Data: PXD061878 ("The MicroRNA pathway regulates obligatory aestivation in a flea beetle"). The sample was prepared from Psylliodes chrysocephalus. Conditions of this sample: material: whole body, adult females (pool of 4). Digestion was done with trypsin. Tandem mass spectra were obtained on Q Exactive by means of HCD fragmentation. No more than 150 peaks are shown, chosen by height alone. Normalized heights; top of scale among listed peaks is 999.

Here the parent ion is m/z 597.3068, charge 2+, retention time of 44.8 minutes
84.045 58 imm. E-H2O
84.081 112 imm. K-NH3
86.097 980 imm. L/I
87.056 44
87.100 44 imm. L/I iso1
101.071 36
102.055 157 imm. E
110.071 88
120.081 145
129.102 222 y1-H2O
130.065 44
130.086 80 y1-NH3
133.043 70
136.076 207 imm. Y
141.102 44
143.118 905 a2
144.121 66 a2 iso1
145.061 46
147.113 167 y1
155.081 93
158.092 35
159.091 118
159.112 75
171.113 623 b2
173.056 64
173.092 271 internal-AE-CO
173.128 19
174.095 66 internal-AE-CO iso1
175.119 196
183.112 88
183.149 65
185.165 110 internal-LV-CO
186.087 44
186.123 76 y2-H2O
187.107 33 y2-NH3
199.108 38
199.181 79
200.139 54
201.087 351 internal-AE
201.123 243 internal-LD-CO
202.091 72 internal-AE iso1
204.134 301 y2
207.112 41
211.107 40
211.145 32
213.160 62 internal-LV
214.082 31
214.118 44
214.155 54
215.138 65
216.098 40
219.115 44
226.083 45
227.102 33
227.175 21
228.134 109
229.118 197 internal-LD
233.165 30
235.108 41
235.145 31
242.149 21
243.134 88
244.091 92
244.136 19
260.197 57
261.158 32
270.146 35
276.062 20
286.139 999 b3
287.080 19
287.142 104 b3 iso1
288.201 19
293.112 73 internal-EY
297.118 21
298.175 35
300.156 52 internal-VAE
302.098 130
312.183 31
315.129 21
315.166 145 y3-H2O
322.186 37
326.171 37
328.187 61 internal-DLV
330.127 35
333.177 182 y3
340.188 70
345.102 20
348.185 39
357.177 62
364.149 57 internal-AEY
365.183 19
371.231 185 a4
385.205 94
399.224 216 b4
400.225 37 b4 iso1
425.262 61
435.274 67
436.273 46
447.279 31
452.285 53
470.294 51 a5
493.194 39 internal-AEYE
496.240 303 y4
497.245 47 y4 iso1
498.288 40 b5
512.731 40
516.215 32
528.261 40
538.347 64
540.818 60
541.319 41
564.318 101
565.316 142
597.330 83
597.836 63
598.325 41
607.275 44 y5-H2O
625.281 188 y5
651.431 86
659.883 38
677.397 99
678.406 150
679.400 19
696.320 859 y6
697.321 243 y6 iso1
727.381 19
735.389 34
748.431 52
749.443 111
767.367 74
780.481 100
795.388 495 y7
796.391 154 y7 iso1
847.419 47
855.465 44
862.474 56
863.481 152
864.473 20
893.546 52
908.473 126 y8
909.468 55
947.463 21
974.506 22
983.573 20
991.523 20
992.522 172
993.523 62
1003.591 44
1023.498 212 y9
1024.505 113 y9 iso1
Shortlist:
- GLDLVAEYEGK | 99%
Chemical formula: C53H84N12O19 | Theoretical neutral mass: 1192.5976 Da | Backbone bonds with an ion: 9 of 10 | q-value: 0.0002 | From protein: aralkylamine N-acetyltransferase (PSYICH_LOCUS6081, A0A9P0CNP1) | Organism: Psylliodes chrysocephalus | Residues whose order the peaks leave open: G1-L2